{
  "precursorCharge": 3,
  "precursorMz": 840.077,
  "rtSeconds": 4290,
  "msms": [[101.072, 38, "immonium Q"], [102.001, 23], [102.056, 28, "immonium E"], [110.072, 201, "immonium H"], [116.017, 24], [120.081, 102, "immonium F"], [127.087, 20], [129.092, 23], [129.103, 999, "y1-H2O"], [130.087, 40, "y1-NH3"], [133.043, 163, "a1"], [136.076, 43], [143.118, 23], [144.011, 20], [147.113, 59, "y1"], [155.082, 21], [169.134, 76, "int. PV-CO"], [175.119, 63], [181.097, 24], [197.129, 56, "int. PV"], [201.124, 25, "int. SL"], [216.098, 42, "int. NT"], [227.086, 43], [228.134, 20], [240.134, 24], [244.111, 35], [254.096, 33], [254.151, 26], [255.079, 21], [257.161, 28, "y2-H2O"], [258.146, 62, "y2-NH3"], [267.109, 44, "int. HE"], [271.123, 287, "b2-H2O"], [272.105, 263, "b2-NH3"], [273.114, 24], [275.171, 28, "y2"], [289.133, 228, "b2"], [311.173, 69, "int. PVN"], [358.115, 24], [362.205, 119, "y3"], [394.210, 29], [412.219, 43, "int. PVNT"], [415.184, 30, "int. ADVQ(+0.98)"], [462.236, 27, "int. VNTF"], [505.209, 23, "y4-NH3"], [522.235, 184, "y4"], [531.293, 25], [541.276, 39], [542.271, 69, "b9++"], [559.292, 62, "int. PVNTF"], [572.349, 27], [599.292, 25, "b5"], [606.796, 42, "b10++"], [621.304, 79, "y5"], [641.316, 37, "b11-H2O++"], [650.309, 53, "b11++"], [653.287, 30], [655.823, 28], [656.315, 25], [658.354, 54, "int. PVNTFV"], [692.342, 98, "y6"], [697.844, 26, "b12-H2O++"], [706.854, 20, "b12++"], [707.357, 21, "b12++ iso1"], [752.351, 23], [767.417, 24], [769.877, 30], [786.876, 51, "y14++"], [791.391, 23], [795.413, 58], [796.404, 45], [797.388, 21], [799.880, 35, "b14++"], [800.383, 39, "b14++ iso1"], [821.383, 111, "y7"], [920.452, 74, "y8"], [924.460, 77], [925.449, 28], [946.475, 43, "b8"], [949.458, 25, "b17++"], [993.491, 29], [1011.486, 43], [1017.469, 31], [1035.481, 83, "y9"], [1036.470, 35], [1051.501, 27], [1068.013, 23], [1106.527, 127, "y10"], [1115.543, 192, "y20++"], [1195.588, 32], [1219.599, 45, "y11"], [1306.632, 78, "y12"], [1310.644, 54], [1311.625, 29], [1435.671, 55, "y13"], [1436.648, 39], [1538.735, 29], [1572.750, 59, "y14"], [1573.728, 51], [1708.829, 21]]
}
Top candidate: C(+57.02)KPVNTFVHESLADVQ(+0.98)AVC(+57.02)SQK
Match probability: 99%
Could also be: none close
Molecular formula: C107H172N30O36S2; Theoretical neutral mass: 2517.1992 Da; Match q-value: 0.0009; Protein: Ribonuclease pancreatic (RNASE1, P61823); Residues whose order the peaks leave open: C1-K2, P3-N5, T6-V8

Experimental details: The study's record names Escherichia coli and Homo sapiens. The study presents Orthogonal Organic Phase Separation (OOPS), a method that enriches RNA-binding proteins from the interface of an acid guanidinium-phenol-chloroform extraction, for proteomics. It is applied to human cell lines and E. coli, including UV-crosslinked versus non-crosslinked samples and a cell-cycle arrest model. The sample: strain: HEK-293; material: cells; method: Q Exactive, data-dependent HCD, unlabeled. Proteolysis: trypsin. The spectra were recorded with HCD fragmentation.